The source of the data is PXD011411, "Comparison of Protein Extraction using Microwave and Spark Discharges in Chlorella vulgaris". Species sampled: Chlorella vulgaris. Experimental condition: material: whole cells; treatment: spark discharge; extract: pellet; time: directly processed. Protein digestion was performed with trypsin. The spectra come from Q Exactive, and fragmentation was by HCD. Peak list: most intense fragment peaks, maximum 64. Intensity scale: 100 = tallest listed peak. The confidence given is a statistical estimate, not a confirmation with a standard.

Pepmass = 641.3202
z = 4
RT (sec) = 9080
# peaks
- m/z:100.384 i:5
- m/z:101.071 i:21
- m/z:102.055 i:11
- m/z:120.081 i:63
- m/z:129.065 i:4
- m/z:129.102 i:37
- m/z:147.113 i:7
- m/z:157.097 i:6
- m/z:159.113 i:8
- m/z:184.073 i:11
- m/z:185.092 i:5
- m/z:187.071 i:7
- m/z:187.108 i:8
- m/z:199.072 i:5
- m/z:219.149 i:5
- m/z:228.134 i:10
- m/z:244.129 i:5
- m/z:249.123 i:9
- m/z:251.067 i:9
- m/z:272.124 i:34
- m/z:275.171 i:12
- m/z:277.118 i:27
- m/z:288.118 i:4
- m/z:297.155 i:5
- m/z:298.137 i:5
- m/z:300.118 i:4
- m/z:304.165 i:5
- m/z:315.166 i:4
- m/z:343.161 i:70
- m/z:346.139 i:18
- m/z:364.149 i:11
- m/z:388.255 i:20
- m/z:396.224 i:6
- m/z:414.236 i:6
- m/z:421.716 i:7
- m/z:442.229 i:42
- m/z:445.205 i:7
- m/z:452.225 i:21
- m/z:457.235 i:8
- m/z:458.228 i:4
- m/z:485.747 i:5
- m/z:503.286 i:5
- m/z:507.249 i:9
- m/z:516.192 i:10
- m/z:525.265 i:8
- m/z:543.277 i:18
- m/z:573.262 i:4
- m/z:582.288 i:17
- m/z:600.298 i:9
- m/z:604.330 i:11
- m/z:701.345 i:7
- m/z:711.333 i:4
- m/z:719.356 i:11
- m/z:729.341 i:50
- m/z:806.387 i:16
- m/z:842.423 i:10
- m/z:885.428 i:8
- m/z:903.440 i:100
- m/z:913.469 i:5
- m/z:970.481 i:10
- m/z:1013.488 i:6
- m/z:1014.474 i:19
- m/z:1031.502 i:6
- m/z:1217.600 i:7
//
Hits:
  (cam)-VDAVTGEIAGVFESVQPSDTDLGAK | probable, 90%
Monoisotopic mass: 2561.2497 Da | Error: +0.8 ppm | Intensity explained: 91% | Cleavages seen: 20 of 24 | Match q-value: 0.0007 | Neutral mass: 2561.252 Da | Order not fixed by the main ion series: V11-E13, S14-V15, G23-A24
Identified fragments: 101.07 is Imm-Q | 102.06 is Imm-E | 120.08 is Imm-F | 129.07 is int(AG) | 129.10 is a1 | 147.11 is y1 | 157.10 is b1 | 159.11 is int(SV-CO) | 185.09 is int(PS) | 187.07 is int(DA) | 187.11 is int(SV) | 228.13 is int(VQ) | 244.13 is a2 | 249.12 is int(FE-CO) | 272.12 is b2 | 275.17 is y3 | 277.12 is int(FE) | 288.12 is int(TGE) | 300.12 is int(PSD) | 304.17 is int(GVF) | 315.17 is a3 | 343.16 is b3 | 346.14 is int(FES-H2O) | 364.15 is int(FES) | 388.26 is y4 | 414.24 is a4 | 442.23 is b4 | 452.23 is y9(2+) | 503.29 is y5 | 507.25 is y10-H2O(2+) | 516.19 is int(PSDTD) | 525.27 is b5-H2O | 543.28 is b5 | 582.29 is b6-H2O | 600.30 is b6 | 604.33 is y6 | 701.35 is y7-H2O | 711.33 is b7-H2O | 719.36 is y7 | 729.34 is b7 | 806.39 is y8 | 842.42 is b8 | 885.43 is y9-H2O | 903.44 is y9 | 913.47 is b9 | 970.48 is b10 | 1013.49 is y10-H2O | 1014.47 is y10-NH3 | 1031.50 is y10 | 1217.60 is y12